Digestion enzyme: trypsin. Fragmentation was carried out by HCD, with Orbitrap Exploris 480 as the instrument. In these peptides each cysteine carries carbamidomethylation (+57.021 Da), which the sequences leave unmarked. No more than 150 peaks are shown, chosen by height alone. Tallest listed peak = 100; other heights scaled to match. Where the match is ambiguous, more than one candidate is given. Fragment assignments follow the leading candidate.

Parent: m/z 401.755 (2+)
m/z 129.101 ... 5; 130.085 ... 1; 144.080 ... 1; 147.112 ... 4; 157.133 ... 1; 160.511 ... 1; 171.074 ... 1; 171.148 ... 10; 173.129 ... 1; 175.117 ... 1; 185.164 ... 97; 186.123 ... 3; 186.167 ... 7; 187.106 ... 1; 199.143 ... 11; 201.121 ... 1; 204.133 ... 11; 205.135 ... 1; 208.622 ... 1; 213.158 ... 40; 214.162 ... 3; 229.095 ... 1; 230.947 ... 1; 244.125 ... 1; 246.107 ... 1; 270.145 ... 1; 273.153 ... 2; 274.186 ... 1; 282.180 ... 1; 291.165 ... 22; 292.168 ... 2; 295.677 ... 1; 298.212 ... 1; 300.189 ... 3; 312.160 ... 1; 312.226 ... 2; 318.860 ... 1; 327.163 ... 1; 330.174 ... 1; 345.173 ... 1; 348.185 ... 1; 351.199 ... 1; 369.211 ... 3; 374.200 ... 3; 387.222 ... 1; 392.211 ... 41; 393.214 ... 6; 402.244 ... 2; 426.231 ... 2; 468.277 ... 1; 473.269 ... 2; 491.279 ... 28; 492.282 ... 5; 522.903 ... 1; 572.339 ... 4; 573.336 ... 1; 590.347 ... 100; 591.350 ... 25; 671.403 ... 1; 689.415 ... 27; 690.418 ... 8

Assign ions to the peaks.
129.101 → y1-H2O
130.085 → y1-NH3
147.112 → y1
171.148 → VV-CO internal
173.129 → VT-CO internal
185.164 → a2
186.123 → y2-H2O
186.167 → a2 isotope
187.106 → y2-NH3
199.143 → VV internal
201.121 → VT internal
204.133 → y2
205.135 → y2 isotope
213.158 → b2
214.162 → b2 isotope
246.107 → TSG internal
273.153 → y3-H2O
282.180 → VVT-H2O internal
291.165 → y3
292.168 → y3 isotope
295.677 → y6++
298.212 → VVV internal
300.189 → VVT internal
312.226 → b3
345.173 → VTSG internal
374.200 → y4-H2O
387.222 → VVTS internal
392.211 → y4
393.214 → y4 isotope
473.269 → y5-H2O
491.279 → y5
492.282 → y5 isotope
572.339 → y6-H2O
590.347 → y6
591.350 → y6 isotope
671.403 → y7-H2O
689.415 → y7
690.418 → y7 isotope

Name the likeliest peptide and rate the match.
IVVVTSGK
Probability: 99%

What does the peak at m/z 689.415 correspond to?
Ion: y7. m/z: 689.415. Corresponds to the last 7 residues (VVVTSGK), charge 1+.

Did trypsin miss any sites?
No missed sites.